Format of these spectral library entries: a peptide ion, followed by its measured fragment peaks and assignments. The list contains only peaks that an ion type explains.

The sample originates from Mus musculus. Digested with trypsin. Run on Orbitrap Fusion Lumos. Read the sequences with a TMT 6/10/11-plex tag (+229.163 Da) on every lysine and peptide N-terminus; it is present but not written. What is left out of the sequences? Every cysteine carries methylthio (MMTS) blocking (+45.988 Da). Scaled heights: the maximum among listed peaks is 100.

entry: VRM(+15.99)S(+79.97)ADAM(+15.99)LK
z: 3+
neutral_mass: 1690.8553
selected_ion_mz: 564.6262
mz: [230.170,243.173,301.244,316.691,351.202,376.276,386.720,444.234,489.360,493.222,531.967,543.293,572.397,636.395,643.434,707.432,758.460,822.459,829.497,893.495]
intensity: [32,16,24,5,27,47,13,25,45,23,50,100,28,9,57,20,13,6,15,5]
ann: ["intact tag","b2^2","a1","b3^2","b4-H3PO4^2","y1","b5-H3PO4^2","b6-H3PO4^2","y2","b6^2","precursor-H3PO4^3","precursor-CH4SO^3","y3-CH4SO","y3","y4-CH4SO","y4","y5-CH4SO","y5","y6-CH4SO","y6"]
Est. probability: 0.99

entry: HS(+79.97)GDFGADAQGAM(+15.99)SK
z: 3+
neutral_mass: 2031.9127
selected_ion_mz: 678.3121
mz: [101.071,120.081,187.071,230.170,257.124,273.676,296.670,304.653,305.675,353.642,367.229,376.276,391.161,406.698,424.729,427.176,436.251,442.216,442.718,445.297,455.686,463.308,491.205,499.730,539.713,546.345,548.719,584.239,608.299,610.343,617.382,674.403,681.380,706.276,738.402,755.367,802.462,812.389,849.434,853.344,866.460,883.426,910.365,981.402,998.452,1069.491,1096.428,1167.465]
intensity: [9,12,8,36,7,6,6,9,9,22,18,48,8,34,10,11,16,6,6,15,60,100,13,32,8,51,87,12,23,44,25,78,17,29,55,9,12,13,9,11,7,10,9,11,28,12,17,10]
ann: ["imm(Q)","imm(F)","internal AD","intact tag","internal AQG","y3-CH4SO^2","y3-H2O^2","b4-H3PO4^2","y3^2","b4^2","b1","y1","internal DFGA","b6-H3PO4^2","y6-H2O^2","b5^2","b2-H3PO4","b7-H3PO4^2","b7-H3PO4^2 isotope","y2-H2O","b6^2","y2","b7^2","b8-H3PO4^2","b8-H2O^2","y3-CH4SO","b8^2","b9^2","b4-H3PO4","y3","y4-CH4SO","y5-CH4SO","y4","b4","y5","b5-H3PO4","y6-CH4SO","b6-H3PO4","y6-NH3","b5","y6","b7-H3PO4","b6","b7","b8-H3PO4","b9-H3PO4","b8","b9"]
Est. probability: 0.99

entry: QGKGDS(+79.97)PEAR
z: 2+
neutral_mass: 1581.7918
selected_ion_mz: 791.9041
mz: [112.087,175.118,229.129,230.170,246.156,330.232,358.228,472.251,472.781,541.273,639.247,655.860,742.914,944.555,1013.577,1127.604,1239.672,1310.708]
intensity: [2,6,1,10,11,2,2,14,2,8,2,2,100,13,14,2,4,2]
ann: ["imm(R-NH3)","y1","y2-NH3","intact tag","y2","a1","b1","y4","b5^2","y5-H3PO4","y5","b9-H3PO4^2","precursor-H3PO4^2","b5","b6-H3PO4","y9-H3PO4","b8-H3PO4","b9-H3PO4"]
Est. probability: 0.99